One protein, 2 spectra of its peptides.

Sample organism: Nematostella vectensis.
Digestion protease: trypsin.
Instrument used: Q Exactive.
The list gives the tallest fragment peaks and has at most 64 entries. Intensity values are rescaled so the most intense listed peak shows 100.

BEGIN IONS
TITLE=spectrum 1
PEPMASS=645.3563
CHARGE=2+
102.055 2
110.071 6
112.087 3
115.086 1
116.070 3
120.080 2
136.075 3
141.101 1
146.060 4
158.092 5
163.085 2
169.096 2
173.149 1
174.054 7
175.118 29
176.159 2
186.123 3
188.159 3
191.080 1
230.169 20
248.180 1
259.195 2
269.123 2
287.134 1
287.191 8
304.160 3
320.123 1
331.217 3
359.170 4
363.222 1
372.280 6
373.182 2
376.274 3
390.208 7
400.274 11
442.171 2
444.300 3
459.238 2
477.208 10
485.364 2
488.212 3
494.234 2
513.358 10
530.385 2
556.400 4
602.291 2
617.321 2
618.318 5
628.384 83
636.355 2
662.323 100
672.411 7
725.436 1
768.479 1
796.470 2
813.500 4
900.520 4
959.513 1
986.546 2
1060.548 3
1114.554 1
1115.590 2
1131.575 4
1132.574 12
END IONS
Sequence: [TMT6plex]-GLLDPAW[Trp->Kynurenin]ER - 90%
Marked peaks: 175.118: y1; 304.160: y2; 494.234: y3; 662.323: y5; 287.191: b1; 400.274: b2; 513.358: b3; 628.384: b4; 725.436: b5; 796.470: b6; 986.546: b7; 1115.590: b8; 158.092: y1-NH3; 287.134: y2-NH3; 477.208: y3-NH3; 259.195: a1; 372.280: a2; 485.364: a3; 768.479: a6; 636.355: parent-H2O(2+); 141.101: int. PA-CO; 169.096: int. PA; 320.123: int. W[Trp->Kynurenin]E; 359.170: int. PAW[Trp->Kynurenin]; 488.212: int. PAW[Trp->Kynurenin]E; 102.055: imm E; 112.087: imm R-NH3; 230.169: tag ion

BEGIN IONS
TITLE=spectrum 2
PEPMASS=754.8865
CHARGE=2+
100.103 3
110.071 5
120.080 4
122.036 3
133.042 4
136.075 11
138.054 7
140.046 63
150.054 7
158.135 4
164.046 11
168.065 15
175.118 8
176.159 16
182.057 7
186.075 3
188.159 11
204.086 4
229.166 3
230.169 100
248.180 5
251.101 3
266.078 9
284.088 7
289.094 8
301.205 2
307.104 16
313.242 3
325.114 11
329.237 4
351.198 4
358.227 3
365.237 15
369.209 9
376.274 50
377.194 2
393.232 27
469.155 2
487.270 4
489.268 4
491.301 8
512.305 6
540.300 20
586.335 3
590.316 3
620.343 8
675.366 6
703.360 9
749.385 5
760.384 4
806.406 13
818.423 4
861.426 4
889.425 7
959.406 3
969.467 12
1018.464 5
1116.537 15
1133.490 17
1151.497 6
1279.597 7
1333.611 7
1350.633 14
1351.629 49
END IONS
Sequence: [TMT6plex]-YFYGEEDK[TMT6plex] - 99%
Marked peaks: 376.274: y1; 491.301: y2; 620.343: y3; 749.385: y4; 806.406: y5; 969.467: y6; 1116.537: y7; 393.232: b1; 540.300: b2; 703.360: b3; 760.384: b4; 889.425: b5; 1018.464: b6; 1133.490: b7; 365.237: a1; 512.305: a2; 675.366: a3; 861.426: a5; 120.080: imm F; 136.075: imm Y; 230.169: tag ion

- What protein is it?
  Alpha actinin (NEMVEDRAFT_v1g206855, A7S4X0).

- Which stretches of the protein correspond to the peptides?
  YFYGEEDK (11-18), GLLDPAWER (19-27).

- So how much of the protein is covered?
  Of 896 residues, they cover 17 (2%).